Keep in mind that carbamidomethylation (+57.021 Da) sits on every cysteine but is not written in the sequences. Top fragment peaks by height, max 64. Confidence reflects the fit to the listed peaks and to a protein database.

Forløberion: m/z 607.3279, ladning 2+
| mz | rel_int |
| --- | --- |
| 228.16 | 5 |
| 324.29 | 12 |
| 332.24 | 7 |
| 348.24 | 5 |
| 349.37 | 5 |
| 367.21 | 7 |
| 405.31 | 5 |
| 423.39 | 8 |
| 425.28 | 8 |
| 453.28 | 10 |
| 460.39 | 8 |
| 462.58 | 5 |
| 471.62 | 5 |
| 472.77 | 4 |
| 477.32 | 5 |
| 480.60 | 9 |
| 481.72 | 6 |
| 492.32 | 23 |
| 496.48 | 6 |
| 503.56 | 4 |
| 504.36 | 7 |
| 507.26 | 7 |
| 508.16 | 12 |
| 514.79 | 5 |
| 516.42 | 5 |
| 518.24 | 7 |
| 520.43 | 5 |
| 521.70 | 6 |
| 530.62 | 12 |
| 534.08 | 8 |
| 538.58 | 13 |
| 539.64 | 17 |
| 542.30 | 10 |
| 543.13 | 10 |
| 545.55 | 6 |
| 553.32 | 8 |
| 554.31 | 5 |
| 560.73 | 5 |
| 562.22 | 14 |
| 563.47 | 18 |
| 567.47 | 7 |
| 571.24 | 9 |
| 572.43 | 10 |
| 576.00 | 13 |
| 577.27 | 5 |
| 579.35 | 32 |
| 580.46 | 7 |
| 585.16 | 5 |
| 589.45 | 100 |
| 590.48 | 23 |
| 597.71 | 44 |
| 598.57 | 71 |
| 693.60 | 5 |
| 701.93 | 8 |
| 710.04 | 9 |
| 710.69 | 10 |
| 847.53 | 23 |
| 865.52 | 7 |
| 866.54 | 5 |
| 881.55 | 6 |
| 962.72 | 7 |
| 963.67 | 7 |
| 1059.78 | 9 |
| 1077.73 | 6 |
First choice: K[+8.0142]DDHLTNQVK[+8.0142]
Match probability: 99%
Intensity explained: 30% | Bonds covered: 7 of 9 | Protein match: DEAD-box ATP-dependent RNA helicase CshB (cshB, A0A0H3KGR0) | Residues whose order the peaks leave open: N7-V9
Peak labels:
m/z 496.48: y4
m/z 597.71: y5
m/z 710.69: y6
m/z 847.53: y7
m/z 962.72: y8
m/z 1077.73: y9
m/z 539.64: y9++
m/z 367.21: b3
m/z 504.36: b4
m/z 1059.78: b9
m/z 693.60: y6-NH3
m/z 530.62: b9++ or y9-H2O++
m/z 598.57: p-H2O++

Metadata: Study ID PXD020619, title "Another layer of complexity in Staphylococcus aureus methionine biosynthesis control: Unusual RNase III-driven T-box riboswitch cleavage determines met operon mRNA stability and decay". Organism: Staphylococcus aureus subsp. aureus str. Newman. The proteins underwent trypsin digestion. The technique used to fragment the peptides was CID. Low-resolution MS/MS; allow 0.5 m/z on fragment masses.